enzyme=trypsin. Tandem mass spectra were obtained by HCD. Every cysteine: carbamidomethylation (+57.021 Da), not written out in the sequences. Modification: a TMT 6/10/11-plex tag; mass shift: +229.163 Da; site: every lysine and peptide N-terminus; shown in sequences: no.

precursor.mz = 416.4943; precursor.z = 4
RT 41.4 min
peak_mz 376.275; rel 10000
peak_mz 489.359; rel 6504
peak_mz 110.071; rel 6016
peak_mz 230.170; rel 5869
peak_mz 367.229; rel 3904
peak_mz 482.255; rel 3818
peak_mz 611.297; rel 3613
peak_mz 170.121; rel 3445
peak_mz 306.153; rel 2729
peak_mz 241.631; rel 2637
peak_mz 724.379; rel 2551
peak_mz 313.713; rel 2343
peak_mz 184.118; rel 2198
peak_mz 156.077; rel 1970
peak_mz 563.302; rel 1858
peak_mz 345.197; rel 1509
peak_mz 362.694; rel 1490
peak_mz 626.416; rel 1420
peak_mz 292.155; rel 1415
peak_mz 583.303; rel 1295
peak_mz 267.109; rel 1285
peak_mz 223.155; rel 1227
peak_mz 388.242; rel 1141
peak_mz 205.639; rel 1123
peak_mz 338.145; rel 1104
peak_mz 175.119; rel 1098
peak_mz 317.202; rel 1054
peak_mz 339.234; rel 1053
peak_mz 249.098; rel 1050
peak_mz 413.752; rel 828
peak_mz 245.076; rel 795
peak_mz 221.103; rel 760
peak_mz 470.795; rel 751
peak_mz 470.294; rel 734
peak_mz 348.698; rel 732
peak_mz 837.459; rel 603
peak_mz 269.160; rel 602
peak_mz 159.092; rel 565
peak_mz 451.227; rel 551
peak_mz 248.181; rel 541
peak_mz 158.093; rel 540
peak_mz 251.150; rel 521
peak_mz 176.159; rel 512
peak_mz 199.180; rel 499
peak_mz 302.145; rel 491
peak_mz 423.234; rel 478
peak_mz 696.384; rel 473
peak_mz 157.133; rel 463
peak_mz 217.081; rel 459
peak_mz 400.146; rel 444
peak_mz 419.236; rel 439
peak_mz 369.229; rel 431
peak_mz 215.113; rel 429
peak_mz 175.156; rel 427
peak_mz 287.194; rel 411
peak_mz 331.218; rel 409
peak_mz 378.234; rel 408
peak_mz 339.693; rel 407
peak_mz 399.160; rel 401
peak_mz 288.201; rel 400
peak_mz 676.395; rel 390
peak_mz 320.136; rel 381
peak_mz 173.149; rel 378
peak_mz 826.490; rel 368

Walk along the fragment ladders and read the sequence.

The precursor ion at m/z 416.4943 carries charge 4+, so its neutral mass is 1661.948 Da.

y ions, from the C-terminus, starting at water plus a proton (19.018):
y1 376.275: +357.257 = K(+229.16)
y2 489.359: +113.084 = L/I
y3 626.416: +137.057 = H
y5 826.490: +200.074 = maybe A + E; order not shown
End of the y ladder to MH+: 836.47 = an unresolved gap

b series, N-terminal residue first, counted from a proton (1.007):
b1 367.229: +366.222 = H with the terminal +229.16
b2 482.255: +115.026 = D
b3 611.297: +129.042 = E
b4 724.379: +113.082 = L/I
b5 837.459: +113.080 = L/I

Partial sequence: HDELL<gap 200.074>HLK. L stands for leucine or isoleucine, which have the same mass.

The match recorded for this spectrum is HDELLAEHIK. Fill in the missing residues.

Gap 200.074 -> AE (200.080)
Whole peptide: calculated 1661.951 Da, measured 1661.948.

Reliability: 99%
Assigned peaks: 376.275 = y1+, 489.359 = y2+, 626.416 = y3+, 313.713 = y3++, 378.234 = y4++, 826.490 = y5+, 413.752 = y5++, 470.294 = y6++, 367.229 = b1+, 184.118 = b1++, 482.255 = b2+, 241.631 = b2++, 611.297 = b3+, 306.153 = b3++, 724.379 = b4+, 362.694 = b4++, 837.459 = b5+, 419.236 = b5++, 369.229 = y4-H2O++, 339.234 = a1+, 583.303 = a3+, 696.384 = a4+, 217.081 = internal DE-CO, 223.155 = internal HI-CO, 245.076 = internal DE, 249.098 = internal EH-H2O, 251.150 = internal HI, 267.109 = internal EH, 320.136 = internal AEH-H2O, 338.145 = internal AEH, 451.227 = internal LAEH, 110.071 = imm. H, 230.170 = cleaved tag, 470.795 = y6++ isotope